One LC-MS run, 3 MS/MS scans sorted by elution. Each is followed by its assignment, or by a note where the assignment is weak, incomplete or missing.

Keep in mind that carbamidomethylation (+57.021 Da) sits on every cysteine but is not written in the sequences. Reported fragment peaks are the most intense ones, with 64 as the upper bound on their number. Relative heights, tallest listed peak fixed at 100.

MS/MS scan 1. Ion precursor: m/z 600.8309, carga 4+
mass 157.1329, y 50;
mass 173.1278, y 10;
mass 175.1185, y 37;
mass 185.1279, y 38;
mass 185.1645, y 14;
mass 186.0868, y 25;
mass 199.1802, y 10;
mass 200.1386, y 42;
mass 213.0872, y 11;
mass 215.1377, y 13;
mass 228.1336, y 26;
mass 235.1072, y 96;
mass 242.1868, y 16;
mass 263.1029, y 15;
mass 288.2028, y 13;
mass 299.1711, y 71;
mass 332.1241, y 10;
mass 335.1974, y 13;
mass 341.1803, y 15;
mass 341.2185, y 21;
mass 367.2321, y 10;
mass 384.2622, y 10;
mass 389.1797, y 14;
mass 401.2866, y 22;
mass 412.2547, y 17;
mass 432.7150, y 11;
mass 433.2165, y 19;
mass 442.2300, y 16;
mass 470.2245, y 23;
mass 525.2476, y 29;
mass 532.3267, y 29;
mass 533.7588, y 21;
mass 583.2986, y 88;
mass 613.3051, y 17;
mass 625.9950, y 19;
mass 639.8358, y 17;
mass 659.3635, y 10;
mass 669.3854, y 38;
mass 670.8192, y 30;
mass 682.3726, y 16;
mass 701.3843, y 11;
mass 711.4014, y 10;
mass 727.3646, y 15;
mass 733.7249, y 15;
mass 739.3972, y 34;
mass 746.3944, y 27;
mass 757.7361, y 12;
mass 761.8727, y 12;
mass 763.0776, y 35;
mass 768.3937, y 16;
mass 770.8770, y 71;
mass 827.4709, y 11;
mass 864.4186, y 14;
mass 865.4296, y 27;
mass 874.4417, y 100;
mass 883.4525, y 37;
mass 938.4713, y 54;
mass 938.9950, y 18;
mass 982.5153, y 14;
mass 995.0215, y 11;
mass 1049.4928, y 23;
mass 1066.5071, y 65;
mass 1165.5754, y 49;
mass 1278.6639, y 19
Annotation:
157.1329: a_2
175.1185: y_1
185.1279: b_2
186.0868: internal AN
200.1386: internal NL-CO
213.0872: internal PD
228.1336: internal NL
242.1868: internal LK
288.2028: y_2
299.1711: b_3
335.1974: y_5++
341.1803: internal KPD
341.2185: internal NLL
367.2321: b_7-NH3++
384.2622: y_3-NH3
401.2866: y_3
412.2547: b_4
470.2245: internal PDKE
525.2476: y_9-NH3++
532.3267: y_4
533.7588: y_9++
625.9950: y_16+++
639.8358: y_11++
669.3854: y_5
682.3726: internal PDKEIV
701.3843: y_18+++
739.3972: y_19+++
763.0776: y_20+++
865.4296: y_15-H2O++
874.4417: y_15++
1066.5071: y_9
1165.5754: y_10
1278.6639: y_11
Best hit: IANLLKPDKEIVQD(-h2o)GDHMIIR
Probability correct: 0.45
Close rivals: IANLLKPDKEIVQDGD(-h2o)HMIIR (confidence 0.40)
The peaks do not settle the modification site.
Taxon: Homo sapiens

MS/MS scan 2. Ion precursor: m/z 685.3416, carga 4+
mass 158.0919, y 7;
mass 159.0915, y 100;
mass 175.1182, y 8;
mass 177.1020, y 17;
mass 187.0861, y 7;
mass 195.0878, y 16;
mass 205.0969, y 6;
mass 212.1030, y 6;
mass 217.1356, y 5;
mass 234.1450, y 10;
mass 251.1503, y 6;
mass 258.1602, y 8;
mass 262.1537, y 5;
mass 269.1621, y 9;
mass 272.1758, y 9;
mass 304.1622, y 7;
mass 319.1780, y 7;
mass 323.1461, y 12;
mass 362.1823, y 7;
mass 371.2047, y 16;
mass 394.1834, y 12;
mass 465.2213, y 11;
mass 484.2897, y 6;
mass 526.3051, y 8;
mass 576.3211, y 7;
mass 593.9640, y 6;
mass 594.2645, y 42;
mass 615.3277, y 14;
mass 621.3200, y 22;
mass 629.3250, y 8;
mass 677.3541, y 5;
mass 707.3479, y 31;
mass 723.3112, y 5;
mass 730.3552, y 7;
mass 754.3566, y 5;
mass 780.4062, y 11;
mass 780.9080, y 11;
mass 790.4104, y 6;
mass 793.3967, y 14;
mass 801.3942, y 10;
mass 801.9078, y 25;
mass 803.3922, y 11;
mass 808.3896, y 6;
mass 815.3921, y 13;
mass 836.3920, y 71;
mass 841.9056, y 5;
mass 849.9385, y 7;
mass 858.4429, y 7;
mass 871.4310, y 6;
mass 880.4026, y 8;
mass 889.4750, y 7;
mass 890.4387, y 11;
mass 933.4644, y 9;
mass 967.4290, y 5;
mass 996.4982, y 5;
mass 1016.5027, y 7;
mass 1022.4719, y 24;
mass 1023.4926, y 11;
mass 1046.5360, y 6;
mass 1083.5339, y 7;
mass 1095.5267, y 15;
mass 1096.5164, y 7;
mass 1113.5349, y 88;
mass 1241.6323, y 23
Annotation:
159.0915: imm W
177.1020: y_3-H2O++
195.0878: b_2
205.0969: internal GF
234.1450: y_2
251.1503: internal LH
323.1461: b_3
371.2047: y_3
394.1834: b_4
465.2213: b_5
484.2897: y_4
594.2645: b_6
615.3277: y_5
707.3479: b_7
730.3552: y_6
793.3967: y_14-NH3++
801.3942: y_7
801.9078: y_14++
836.3920: b_8
849.9385: y_15-NH3++
858.4429: y_15++
1022.4719: b_9
1096.5164: y_10-H2O
Best hit: GHQAAEIEWLGFRKPSQ(deam)ADMLHSK isolated at M+1
Probability correct: 0.85
Close rivals: GHQAAEIEWLGFRKPSQADMLHSK isolated at M+2 (confidence 0.05)
The extra dalton could be deamidation or an isotope peak.
Backbone bonds with an ion: 15 of 23; Taxon: Homo sapiens; Order taken from the database: G1-H2, G11-Q17, S23-K24

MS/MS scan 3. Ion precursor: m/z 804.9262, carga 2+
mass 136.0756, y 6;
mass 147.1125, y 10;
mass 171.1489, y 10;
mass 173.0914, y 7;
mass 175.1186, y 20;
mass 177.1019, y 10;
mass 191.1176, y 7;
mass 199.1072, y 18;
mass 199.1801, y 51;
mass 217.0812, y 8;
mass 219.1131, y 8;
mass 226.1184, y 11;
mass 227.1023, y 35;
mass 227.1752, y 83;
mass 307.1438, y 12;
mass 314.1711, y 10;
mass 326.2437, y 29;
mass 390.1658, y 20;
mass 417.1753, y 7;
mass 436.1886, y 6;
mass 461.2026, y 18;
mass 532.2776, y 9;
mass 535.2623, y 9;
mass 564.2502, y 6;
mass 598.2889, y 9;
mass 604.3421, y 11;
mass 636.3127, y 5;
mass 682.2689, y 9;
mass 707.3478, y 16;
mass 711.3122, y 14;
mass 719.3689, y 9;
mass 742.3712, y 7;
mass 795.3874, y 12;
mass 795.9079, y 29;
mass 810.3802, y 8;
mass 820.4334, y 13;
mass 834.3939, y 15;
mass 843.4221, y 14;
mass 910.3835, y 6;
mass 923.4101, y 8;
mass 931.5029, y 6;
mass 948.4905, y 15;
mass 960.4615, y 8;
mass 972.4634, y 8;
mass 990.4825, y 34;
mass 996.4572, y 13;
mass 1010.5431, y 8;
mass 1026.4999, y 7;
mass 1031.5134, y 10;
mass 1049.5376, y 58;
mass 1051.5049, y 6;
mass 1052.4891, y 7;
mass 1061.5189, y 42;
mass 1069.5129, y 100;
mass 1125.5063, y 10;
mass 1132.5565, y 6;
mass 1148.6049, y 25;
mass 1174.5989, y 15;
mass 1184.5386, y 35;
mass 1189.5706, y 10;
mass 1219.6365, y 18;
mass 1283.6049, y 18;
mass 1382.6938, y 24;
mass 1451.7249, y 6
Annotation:
147.1125: y_1
199.1801: a_2
227.1752: b_2
314.1711: internal VVD
326.2437: b_3
535.2623: y_9++
682.2689: internal PETD(-h2o)EQ
742.3712: y_6
843.4221: y_7
972.4634: y_8
1051.5049: y_9-H2O
1052.4891: y_9-NH3
1069.5129: y_9
1184.5386: y_10
1283.6049: y_11
1382.6938: y_12
Best hit: LLVVDPETD(-h2o)EQLQK
Probability correct: 0.75
Close rivals: LLVVDPETDE(-h2o)QLQK (confidence 0.10)
The peaks do not settle the modification site.

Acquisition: This one is from Homo sapiens. Protease: trypsin. MS used: Orbitrap Fusion Lumos.